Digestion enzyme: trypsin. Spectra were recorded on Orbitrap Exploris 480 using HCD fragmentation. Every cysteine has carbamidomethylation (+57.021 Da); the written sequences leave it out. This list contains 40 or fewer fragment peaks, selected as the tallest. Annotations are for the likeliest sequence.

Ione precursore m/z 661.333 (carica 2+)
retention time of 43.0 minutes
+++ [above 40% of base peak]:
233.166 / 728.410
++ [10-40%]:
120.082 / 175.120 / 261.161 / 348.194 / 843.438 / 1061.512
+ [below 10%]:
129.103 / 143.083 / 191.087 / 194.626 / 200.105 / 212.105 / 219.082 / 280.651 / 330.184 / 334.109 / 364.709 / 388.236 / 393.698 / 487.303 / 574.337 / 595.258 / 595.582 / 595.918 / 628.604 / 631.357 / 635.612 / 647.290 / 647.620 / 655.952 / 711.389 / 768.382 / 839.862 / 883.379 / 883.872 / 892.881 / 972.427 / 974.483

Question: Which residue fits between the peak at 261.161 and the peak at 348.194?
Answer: Spacing 87.033 -> serine (S), residue mass 87.032.

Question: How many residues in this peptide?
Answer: Length: 13 residues.

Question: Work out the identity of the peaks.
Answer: 728.410 y8+, 233.166 a2+, 120.082 imm(F), 1061.512 y11+, 261.161 b2+, 843.438 y9+, 175.120 y1+, 348.194 b3+, 330.184 b3-H2O+, 334.109 int. SMD, 364.709 y8++, 974.483 y10+, 631.357 y7+, 191.087 int. SM-CO, 219.082 int. SM, 143.083 int. AA, 388.236 y4+, 487.303 y5+, 711.389 y8-NH3+, 574.337 y6+

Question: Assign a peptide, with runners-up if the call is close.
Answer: FLSMDPGSVAAAR
Conf.: 99%
Other candidates: none close

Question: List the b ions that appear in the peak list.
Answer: b2 and b3.

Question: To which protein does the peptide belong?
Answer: Conserved oligomeric Golgi complex subunit 4 (LOC113501375, A0A7E5WCD6), residues 137 to 149.

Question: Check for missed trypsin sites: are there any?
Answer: Zero missed sites.